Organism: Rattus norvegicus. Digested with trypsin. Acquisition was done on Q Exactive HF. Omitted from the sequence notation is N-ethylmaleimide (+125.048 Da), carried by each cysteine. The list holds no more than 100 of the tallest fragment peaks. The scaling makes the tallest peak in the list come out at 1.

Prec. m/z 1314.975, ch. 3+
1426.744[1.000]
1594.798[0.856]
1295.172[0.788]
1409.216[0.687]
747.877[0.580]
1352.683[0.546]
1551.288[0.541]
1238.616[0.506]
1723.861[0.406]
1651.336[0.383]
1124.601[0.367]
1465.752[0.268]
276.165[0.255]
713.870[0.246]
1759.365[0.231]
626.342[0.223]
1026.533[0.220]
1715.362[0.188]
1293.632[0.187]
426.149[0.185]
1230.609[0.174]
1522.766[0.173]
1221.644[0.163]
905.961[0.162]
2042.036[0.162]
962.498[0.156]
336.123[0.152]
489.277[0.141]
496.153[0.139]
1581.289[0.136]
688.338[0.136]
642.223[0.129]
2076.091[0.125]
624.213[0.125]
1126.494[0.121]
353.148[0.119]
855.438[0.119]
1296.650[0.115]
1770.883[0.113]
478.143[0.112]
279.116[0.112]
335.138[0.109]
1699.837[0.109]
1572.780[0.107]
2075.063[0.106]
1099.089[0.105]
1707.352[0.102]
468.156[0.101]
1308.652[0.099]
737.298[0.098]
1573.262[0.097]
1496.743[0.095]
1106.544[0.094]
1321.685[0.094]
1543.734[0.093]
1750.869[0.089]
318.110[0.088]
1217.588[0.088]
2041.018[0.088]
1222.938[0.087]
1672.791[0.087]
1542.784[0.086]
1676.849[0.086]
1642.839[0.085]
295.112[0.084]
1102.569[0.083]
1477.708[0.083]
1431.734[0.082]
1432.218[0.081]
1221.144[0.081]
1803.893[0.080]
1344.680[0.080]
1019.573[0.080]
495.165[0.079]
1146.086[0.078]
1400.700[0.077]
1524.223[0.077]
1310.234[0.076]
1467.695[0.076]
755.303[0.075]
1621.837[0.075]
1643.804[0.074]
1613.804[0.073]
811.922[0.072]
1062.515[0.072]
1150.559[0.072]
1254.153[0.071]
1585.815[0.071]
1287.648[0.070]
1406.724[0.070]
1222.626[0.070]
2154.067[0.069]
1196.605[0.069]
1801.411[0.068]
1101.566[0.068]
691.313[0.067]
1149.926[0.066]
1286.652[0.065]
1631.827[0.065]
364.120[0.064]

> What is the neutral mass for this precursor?
Neutral mass: 3941.903 Da; formula: (m/z − 1.00728) × 3.

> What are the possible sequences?
MFM(+15.99)SELSGNIIDICPVGALTSKPYAFTARPWETR (confidence 85%) / M(+15.99)FMSELSGNIIDICPVGALTSKPYAFTARPWETR (confidence 15%)

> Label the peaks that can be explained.
276.165 [y2] | 279.116 [b2] | 295.112 [int. FM(+15.99)] | 426.149 [b3] | 495.165 [b4-18] | 624.213 [b5-18] | 642.223 [b5] | 688.338 [y5] | 691.313 [b6-64] | 737.298 [b6-18] | 747.877 [y12^2] | 755.303 [b6] | 811.922 [y13^2] | 855.438 [y14^2] | 905.961 [y15^2] | 962.498 [y16^2] | 1026.533 [y18^2] | 1124.601 [y20^2] | 1126.494 [b10] | 1217.588 [y10-17] | 1238.616 [y21^2] | 1286.652 [y22-17^2] | 1293.632 [parent-64^3] | 1295.172 [y22^2] | 1352.683 [y23^2] | 1400.700 [y24-17^2] | 1409.216 [y24^2] | 1465.752 [y25^2] | 1467.695 [b13] | 1477.708 [y12-17] | 1522.766 [y26^2] | 1542.784 [y27-17^2] | 1551.288 [y27^2] | 1585.815 [y28-18^2] | 1594.798 [y28^2] | 1642.839 [y29-17^2] | 1651.336 [y29^2] | 1676.849 [b30^2] | 1707.352 [y30-17^2] | 1750.869 [y31-17^2] | 1759.365 [y31^2]

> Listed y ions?
y2, y5, y12, y13, y14, y15, y16, y18, y20, y21, y22, y23, y24, y25, y26, y27, y28, y29 and y31.

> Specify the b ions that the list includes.
b2, b3, b5, b6, b10, b13 and b30.